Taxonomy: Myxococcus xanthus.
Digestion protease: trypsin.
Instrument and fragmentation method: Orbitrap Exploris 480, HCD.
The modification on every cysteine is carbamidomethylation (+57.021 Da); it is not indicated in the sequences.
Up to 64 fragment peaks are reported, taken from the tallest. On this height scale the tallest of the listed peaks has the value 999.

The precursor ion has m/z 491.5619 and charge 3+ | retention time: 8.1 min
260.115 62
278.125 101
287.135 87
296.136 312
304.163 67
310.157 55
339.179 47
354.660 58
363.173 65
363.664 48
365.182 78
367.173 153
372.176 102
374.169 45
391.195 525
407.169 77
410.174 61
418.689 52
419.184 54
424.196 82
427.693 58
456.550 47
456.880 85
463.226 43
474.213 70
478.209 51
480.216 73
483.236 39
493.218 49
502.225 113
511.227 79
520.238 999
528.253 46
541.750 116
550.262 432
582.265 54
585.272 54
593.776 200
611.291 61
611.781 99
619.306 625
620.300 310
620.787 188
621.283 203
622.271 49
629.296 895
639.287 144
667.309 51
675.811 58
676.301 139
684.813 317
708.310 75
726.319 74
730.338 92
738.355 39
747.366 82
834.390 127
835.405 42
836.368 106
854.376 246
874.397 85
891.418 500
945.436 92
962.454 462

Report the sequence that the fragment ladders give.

Given a precursor m/z of 491.5619 and a charge of 3+, the neutral mass equals 1471.664 Da.

y ladder (C-terminus first), start = water + proton (19.018):
y2 304.163: +285.145 = a gap that could be E + R, or V + W
y3 391.195: +87.032 = S
y4 520.238: +129.043 = E
y5 619.306: +99.068 = V
y6 747.366: +128.060 = Q
y7 834.390: +87.024 = S
y8 891.418: +57.028 = G
y9 962.454: +71.036 = A
Gap from the last y ion to MH+: 510.22 = a gap that this step does not resolve

The b series is read from the N-terminus and starts from a proton (1.007):
b 287.135: +286.128 = a gap that this step does not resolve
b 374.169: +87.034 = S
b 511.227: +137.058 = H
b 582.265: +71.038 = A
b 639.287: +57.022 = G
b 726.319: +87.032 = S
b 854.376: +128.057 = Q

Together the steps give [286.128 Da]SHAGSQVES[285.145 Da], with each open stretch written as its mass.

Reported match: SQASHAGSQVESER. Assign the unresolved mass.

The gap of 286.128 is SQA, calculated 286.128.
The gap of 285.145 is ER, calculated 285.144.
The peptide's calculated mass is 1471.665 Da.

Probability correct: 0.99
Annotation: 304.163: y2, 391.195: y3, 520.238: y4, 619.306: y5, 310.157: y5(2+), 747.366: y6, 834.390: y7, 891.418: y8, 962.454: y9, 550.262: y10(2+), 593.776: y11(2+), 629.296: y12(2+), 287.135: b3, 374.169: b4, 511.227: b5, 582.265: b6, 639.287: b7, 726.319: b8, 363.664: b8(2+), 854.376: b9, 427.693: b9(2+), 541.750: b11(2+), 585.272: b12(2+), 502.225: y4-H2O, 730.338: y6-NH3, 365.182: y6-H2O(2+), 874.397: y8-NH3, 945.436: y9-NH3, 620.787: y12-NH3(2+), 684.813: y13-NH3(2+), 493.218: b5-H2O, 621.283: b7-H2O, 708.310: b8-H2O, 354.660: b8-H2O(2+), 836.368: b9-H2O, 418.689: b9-H2O(2+), 419.184: b9-NH3(2+), 483.236: a5, 611.291: a7, 278.125: int. ASH-H2O, 296.136: int. ASH, 367.173: int. ASHA, 424.196: int. QASH